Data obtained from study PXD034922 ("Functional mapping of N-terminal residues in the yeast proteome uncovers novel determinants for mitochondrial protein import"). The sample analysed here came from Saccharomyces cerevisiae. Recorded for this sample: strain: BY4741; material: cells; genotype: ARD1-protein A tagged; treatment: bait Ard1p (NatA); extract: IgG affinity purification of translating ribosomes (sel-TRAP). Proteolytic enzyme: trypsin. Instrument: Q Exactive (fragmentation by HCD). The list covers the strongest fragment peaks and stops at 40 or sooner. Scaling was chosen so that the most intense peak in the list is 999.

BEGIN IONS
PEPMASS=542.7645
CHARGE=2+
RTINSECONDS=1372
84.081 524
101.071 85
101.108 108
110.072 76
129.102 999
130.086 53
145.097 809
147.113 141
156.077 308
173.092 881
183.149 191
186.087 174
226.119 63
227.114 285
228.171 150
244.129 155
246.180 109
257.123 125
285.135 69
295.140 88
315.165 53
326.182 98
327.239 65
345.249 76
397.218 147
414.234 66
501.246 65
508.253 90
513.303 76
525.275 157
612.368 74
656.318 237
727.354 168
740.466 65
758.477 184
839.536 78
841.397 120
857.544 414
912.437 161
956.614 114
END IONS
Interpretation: TAANAMQAVAH
Certainty: very strong
Modifications: none
Precursor mass error: +1.2 ppm
Explained intensity: 52%
Backbone bonds with an ion: 9 of 10
Source protein: Elongation factor 3A (YEF3, P16521)
Location: 63-73
Measured neutral mass: 1083.514 Da
Specificity: one end was not made by the enzyme
Residues the ladder does not order: T1-A2
Matched peaks: y1 (156.077), y2 (227.114), y3 (326.182), y4 (397.218), y5 (525.275), y6 (656.318), y7 (727.354), y8 (841.397), y9 (912.437), b2 (173.092), b3 (244.129), y5-NH3 (508.253), b3-H2O (226.119), a2 (145.097), int. AN (186.087), int. AAN (257.123), imm Q (101.071), imm H (110.072)